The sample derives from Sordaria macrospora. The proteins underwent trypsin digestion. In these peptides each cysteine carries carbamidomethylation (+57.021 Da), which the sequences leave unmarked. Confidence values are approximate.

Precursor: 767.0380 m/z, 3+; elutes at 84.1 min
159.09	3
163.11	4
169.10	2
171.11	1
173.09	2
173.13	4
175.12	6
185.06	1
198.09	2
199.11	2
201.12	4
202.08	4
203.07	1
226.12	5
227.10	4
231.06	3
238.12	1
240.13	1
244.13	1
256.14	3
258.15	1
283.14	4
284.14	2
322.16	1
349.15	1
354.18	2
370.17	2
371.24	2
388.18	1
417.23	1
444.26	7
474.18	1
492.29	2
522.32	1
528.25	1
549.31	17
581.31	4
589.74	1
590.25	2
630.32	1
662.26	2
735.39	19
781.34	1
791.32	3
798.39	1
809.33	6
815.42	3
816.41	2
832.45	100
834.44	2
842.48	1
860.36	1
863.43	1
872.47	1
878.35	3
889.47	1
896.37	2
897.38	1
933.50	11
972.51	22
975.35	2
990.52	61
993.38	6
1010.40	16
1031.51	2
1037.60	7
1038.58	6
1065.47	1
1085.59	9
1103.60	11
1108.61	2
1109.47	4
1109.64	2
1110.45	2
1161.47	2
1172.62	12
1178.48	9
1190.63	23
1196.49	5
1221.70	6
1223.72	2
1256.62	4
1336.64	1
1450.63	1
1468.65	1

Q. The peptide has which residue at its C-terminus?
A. Residue: arginine (R).

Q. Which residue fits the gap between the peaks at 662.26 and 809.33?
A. Measured gap 147.07 versus residue mass 147.07: a match to phenylalanine (F).

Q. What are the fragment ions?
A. 175.12 = y1 +R; 492.29 = y4 +GFL; 549.31 = y5 +G; 735.39 = y6 +W; 832.45 = y7 +P; 933.50 = y8 +T; 990.52 = y9 +G; 1103.60 = y10 +L; 1190.63 = y11 +S; 231.06 = b2 +DD; 474.18 = b4 +DK; 662.26 = b6 +ST; 809.33 = b7 +F; 896.37 = b8 +S; 1010.40 = b9 +N; 1109.47 = b10 +V; 1196.49 = b11 +S; 815.42 = y7-NH3; 972.51 = y9-H2O; 1085.59 = y10-H2O; 1172.62 = y11-H2O; 791.32 = b7-H2O; 878.35 = b8-H2O; 993.38 = b9-NH3; 589.74 = b11-H2O++; 590.25 = b11-NH3++; 1450.63 = b14-NH3; 203.07 = a2; 781.34 = a7; 171.11 = int. LG; 173.13 = int. SL-CO; 199.11 = int. TP; 201.12 = int. SL; 202.08 = int. SN; 244.13 = int. DK; 256.14 = int. PW-CO; 284.14 = int. PW; 388.18 = int. SNVS; 159.09 = W immonium

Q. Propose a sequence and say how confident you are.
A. DDDKSTFSNVSLGTPWGGFLR
Reliability: high, 99%

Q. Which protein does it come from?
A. Alpha-galactosidase (SMACR_05810, A0A8S8ZLT1), residues 176 to 196.

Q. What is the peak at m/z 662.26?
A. The ion observed at m/z 662.26 is b6. It represents the first 6 residues (DDDKST), charge 1+.

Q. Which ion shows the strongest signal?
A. The peak at m/z 832.45 comes from y7, that is, the last 7 residues (PWGGFLR), charge 1+.

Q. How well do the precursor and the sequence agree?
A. The theoretical m/z is 767.0378, which gives an error of +0.2 ppm.